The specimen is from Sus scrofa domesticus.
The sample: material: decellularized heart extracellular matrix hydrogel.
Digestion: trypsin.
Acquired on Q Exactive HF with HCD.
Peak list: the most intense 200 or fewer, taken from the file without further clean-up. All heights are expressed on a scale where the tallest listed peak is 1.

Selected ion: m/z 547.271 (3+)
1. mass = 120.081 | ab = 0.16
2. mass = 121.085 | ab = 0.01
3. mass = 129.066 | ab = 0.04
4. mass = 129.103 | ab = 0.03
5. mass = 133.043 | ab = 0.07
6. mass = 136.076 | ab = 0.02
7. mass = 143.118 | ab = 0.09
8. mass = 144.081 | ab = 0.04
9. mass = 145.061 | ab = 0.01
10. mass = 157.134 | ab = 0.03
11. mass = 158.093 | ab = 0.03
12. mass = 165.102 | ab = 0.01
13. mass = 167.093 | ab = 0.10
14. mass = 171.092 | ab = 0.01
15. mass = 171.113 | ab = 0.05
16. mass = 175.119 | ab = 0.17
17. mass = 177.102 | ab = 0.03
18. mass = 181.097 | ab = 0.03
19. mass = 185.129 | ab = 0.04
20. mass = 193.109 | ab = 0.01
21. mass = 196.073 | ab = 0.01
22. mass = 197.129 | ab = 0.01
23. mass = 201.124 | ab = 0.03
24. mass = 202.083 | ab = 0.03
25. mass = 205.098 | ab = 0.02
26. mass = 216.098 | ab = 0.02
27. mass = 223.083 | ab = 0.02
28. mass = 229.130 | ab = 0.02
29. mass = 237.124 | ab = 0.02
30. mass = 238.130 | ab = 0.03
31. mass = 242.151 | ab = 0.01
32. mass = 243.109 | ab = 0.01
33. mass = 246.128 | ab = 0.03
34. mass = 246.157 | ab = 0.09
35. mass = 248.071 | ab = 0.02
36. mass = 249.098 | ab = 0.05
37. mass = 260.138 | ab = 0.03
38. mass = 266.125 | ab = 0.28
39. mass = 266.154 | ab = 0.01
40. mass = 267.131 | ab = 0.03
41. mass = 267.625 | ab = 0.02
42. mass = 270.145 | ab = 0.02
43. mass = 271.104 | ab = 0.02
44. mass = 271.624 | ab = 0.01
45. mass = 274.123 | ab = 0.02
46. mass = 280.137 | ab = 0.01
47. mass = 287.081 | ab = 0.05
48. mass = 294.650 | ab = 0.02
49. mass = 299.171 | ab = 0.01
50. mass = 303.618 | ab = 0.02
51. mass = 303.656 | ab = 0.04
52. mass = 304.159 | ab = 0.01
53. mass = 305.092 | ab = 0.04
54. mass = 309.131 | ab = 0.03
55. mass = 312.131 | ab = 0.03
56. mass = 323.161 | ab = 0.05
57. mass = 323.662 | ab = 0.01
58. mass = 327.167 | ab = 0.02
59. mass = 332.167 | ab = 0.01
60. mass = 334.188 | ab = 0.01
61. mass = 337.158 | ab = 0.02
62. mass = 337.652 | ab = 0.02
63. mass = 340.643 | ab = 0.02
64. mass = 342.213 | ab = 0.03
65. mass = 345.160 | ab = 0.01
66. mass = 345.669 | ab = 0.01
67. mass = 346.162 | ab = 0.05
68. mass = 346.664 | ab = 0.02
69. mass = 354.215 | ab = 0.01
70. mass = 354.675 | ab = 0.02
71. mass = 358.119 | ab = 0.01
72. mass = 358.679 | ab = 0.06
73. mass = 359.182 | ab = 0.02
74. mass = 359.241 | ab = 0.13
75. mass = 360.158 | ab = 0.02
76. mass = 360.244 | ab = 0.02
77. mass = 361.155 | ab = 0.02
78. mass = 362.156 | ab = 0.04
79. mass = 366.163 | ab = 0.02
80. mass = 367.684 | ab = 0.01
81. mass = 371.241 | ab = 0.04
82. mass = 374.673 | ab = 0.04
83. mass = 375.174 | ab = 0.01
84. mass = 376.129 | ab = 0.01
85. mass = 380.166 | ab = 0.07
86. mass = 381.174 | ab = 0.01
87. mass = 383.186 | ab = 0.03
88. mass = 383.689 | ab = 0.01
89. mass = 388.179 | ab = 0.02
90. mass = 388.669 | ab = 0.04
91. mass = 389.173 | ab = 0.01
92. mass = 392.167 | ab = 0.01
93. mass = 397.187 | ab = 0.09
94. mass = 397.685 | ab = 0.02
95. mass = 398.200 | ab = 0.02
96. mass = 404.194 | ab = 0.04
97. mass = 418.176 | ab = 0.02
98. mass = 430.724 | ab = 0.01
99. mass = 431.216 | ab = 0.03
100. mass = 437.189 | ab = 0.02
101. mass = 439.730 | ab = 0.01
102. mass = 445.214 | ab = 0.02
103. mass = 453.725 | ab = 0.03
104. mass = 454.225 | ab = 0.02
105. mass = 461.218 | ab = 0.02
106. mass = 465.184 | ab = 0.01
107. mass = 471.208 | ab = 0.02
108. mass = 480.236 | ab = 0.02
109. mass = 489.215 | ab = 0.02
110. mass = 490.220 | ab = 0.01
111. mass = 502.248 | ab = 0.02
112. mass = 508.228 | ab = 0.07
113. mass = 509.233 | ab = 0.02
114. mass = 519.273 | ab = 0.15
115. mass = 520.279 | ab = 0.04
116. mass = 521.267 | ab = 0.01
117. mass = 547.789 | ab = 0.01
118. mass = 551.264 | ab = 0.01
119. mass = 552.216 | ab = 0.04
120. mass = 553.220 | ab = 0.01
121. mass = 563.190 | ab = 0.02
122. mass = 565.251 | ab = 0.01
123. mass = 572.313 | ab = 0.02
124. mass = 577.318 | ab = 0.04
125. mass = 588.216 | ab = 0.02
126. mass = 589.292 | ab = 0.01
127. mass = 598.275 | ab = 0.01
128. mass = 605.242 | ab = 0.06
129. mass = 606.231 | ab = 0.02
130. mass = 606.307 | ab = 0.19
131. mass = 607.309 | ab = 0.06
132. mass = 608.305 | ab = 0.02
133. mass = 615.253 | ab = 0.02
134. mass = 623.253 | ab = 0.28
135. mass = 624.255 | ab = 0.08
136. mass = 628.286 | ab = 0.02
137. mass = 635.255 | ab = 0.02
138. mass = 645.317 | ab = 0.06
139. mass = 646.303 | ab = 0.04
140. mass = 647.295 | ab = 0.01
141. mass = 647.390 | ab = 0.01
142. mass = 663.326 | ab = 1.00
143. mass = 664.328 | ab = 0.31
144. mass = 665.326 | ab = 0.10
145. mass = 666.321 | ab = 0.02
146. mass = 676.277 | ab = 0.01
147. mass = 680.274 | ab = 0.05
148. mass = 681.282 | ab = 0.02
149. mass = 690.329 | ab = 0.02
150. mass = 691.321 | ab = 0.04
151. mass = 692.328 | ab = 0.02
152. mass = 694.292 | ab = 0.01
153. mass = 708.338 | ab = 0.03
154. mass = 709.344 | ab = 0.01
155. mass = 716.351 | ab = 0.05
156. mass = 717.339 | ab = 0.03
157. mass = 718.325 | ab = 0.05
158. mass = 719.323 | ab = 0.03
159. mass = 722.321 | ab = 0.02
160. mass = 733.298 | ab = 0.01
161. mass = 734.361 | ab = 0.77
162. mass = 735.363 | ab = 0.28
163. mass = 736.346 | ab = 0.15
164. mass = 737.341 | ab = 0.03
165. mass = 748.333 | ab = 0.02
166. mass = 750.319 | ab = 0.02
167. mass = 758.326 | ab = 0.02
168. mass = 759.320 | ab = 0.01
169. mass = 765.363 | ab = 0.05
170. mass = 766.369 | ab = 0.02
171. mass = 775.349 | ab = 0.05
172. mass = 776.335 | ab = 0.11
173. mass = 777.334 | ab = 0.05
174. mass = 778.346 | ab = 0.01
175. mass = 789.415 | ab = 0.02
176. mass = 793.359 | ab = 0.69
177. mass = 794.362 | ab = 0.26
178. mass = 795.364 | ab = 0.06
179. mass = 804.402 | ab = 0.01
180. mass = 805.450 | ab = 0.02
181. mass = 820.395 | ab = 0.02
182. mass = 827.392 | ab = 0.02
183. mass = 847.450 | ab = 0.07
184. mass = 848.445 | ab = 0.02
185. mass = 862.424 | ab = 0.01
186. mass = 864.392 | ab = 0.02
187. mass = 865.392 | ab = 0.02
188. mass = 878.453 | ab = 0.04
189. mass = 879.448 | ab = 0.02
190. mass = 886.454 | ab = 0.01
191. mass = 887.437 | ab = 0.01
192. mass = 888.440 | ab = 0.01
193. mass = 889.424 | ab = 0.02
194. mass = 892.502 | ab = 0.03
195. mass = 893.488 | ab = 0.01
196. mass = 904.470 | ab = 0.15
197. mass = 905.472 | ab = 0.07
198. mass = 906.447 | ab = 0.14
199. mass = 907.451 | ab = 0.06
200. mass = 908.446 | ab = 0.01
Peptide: [+57.0215]-AHNQDLGLAGSC[+57.0215]LAR (leaning, 75%); or AH[+57.0215]NQDLGLAGSC[+57.0215]LAR (doubtful, 10%)
These differ only in where the modification sits.
Fragment assignments (best match):
  129.066 b(1)
  133.043 C(cam) immonium
  143.118 internal LG-28
  145.061 internal GS
  157.134 internal LA-28
  158.093 y(1)-17
  171.113 internal LG
  175.119 y(1)
  185.129 internal LA
  216.098 internal AGS
  229.130 y(2)-17
  238.130 a(2)
  242.151 internal GLA
  243.109 internal NQ
  246.128 internal C[+57.0215]L-28
  246.157 y(2)
  248.071 internal SC[+57.0215]
  260.138 y(4)^2
  266.125 b(2)
  267.131 b(2) iso1
  274.123 internal C[+57.0215]L
  287.081 internal GSC[+57.0215]-18
  294.650 y(5)-18^2
  299.171 internal GLAG
  303.618 b(5)-17^2
  303.656 y(5)^2
  304.159 y(5)^2 iso1
  305.092 internal GSC[+57.0215]
  312.131 b(5)^2
  323.161 y(6)-18^2
  323.662 y(6)-18^2 iso1
  332.167 y(6)^2
  342.213 y(3)-17
  345.160 internal C[+57.0215]LA
  358.679 y(7)-18^2
  359.182 y(7)-18^2 iso1
  359.241 y(3)
  360.158 b(6)-17^2
  360.244 y(3) iso1
  361.155 internal SC[+57.0215]L
  362.156 b(3)-18
  367.684 y(7)^2
  376.129 internal AGSC[+57.0215]
  380.166 b(3)
  388.179 b(7)-18^2
  388.669 b(7)-17^2
  389.173 b(7)-17^2 iso1
  397.187 b(7)^2
  397.685 b(7)^2 iso1
  418.176 internal GSC[+57.0215]L
  445.214 b(8)-17^2
  453.725 b(8)^2
  454.225 b(8)^2 iso1
  480.236 b(9)-18^2
  502.248 y(4)-17
  508.228 b(4)
  509.233 b(4) iso1
  519.273 y(4)
  520.279 y(4) iso1
  605.242 b(5)-18
  606.231 b(5)-17
  606.307 y(5)
  607.309 y(5) iso1
  623.253 b(5)
  624.255 b(5) iso1
  645.317 y(6)-18
  646.303 y(6)-17
  663.326 y(6)
  664.328 y(6) iso1
  665.326 y(6) iso2
  716.351 y(7)-18
  717.339 y(7)-17
  718.325 b(6)-18
  719.323 b(6)-18 iso1
  734.361 y(7)
  735.363 y(7) iso1
  736.346 b(6)
  765.363 a(7)
  766.369 a(7) iso1
  775.349 b(7)-18
  776.335 b(7)-17
  777.334 b(7)-17 iso1
  793.359 b(7)
  794.362 b(7) iso1
  795.364 b(7) iso2
  847.450 y(8)
  878.453 a(8)
  886.454 y(9)-18
  887.437 y(9)-17
  888.440 b(8)-18
  889.424 b(8)-17
  904.470 y(9)
  905.472 y(9) iso1
  906.447 b(8)
  907.451 b(8) iso1
  908.446 b(8) iso2